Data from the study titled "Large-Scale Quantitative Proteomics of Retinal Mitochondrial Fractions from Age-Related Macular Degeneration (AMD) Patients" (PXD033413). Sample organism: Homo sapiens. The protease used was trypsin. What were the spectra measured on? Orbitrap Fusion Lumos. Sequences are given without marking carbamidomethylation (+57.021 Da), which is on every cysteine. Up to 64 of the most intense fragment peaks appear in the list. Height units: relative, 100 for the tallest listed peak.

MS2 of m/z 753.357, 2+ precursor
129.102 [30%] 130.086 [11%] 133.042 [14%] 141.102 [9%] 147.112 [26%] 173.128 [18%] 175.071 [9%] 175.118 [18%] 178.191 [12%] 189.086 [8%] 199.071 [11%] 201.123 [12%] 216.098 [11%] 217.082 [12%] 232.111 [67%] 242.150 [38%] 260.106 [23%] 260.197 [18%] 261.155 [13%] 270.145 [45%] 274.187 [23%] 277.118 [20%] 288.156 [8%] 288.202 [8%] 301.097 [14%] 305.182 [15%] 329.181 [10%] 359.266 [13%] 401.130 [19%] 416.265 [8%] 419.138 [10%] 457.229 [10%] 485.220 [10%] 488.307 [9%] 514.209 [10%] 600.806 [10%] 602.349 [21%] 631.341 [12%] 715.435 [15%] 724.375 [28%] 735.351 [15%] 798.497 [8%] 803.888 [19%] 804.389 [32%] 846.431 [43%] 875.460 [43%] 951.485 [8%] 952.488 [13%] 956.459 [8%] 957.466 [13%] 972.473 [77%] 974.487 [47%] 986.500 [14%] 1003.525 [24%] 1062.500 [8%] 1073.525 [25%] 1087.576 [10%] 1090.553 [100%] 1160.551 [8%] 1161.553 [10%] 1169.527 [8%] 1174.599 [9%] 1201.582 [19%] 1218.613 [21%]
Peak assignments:
m/z 175.118: y1
m/z 189.086: a2
m/z 199.071: b2-H2O
m/z 217.082: b2
m/z 274.187: y2
m/z 401.130: b4-H2O
m/z 419.138: b4
m/z 514.209: b5-H2O
m/z 631.341: y5
m/z 846.431: y7
m/z 957.466: y8-NH3
m/z 974.487: y8
m/z 1087.576: y9
m/z 1174.599: y10
What it could be: {"DTDSLQSQIEDVR": "firm, 99%"}
Elemental formula: C60H100N18O27
Theoretical neutral mass: 1504.7005 Da
Matched intensity: 19%
Backbone bonds with an ion: 8 of 12
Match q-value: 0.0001
Source protein: Microtubule-actin cross-linking factor 1, isoforms 1/2/3/4/5 (MACF1, Q9UPN3)
Measured neutral mass: 1504.699 Da
Stretches of unproven order: D1-T2, S7-Q8, I9-D11